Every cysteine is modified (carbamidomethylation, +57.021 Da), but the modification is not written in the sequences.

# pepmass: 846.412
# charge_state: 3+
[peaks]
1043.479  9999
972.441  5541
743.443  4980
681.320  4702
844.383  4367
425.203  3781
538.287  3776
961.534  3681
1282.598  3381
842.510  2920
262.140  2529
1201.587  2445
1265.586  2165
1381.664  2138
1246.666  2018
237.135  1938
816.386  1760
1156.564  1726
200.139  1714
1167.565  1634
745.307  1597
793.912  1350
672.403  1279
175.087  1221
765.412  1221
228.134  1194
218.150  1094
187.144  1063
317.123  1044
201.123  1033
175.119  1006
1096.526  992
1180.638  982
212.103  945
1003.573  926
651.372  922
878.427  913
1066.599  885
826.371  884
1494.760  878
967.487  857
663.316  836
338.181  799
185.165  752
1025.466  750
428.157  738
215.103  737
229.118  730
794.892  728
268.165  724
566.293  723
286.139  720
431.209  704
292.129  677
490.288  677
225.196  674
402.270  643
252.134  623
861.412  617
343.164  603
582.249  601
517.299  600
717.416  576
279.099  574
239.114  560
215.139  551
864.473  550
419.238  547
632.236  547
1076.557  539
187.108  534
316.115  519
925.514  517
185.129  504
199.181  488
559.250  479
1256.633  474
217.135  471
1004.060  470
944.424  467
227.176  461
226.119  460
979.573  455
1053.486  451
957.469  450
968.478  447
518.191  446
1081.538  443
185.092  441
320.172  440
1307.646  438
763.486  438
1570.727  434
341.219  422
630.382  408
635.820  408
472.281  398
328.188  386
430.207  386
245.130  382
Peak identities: y2 262.140, y3 425.203, y4 538.287, y5 651.372, y6 765.412, y7 967.487, y8 1096.526, y9 1167.565, y10 1282.598, y11 1381.664, y12 1494.760, b2 237.135, b3 338.181, b5 566.293, b6 681.320, b7 844.383, b8 972.441, b9 1043.479, b10 1156.564, b14 1570.727, b3-H2O 320.172, b4-H2O 419.238, b6-H2O 663.316, b7-H2O 826.371, b9-H2O 1025.466, a7 816.386, AI internal 185.129, VD-CO internal 187.108, IL-CO internal 199.181, NI-CO internal 200.139, TV internal 201.123, VD internal 215.103, IL internal 227.176, NI internal 228.134, VE internal 229.118, HT internal 239.114, DY internal 279.099, VDA internal 286.139, YQ internal 292.129, DAE internal 316.115, W(ox)N internal 317.123, IVD internal 328.188, NIL internal 341.219, W(ox)NI internal 430.207, DAEW(ox) internal 518.191, EW(ox)NI internal 559.250
Interpretation: VHTVEDYQAIVDAEW(ox)NILYDK - 0.90
Formula: C115H169N27O38
Monoisotopic mass: 2536.2122 Da
Share of listed intensity explained: 58%
Protein: T-complex protein 1 subunit eta (Cct7, P80313)
Residues: 257-277
Organism: Mus musculus
Measured neutral mass: 2536.214 Da

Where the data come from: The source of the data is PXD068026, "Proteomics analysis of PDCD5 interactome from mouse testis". The origin of the sample is Mus musculus. Recorded for this sample: material: testis; genotype: wild type; extract: PDCD5 immunoprecipitate. Proteins were cut into peptides with trypsin. Spectra were acquired on Q Exactive Plus. These are deconvoluted peaks, so an ion of higher charge, the precursor included, can appear at its 1+ m/z.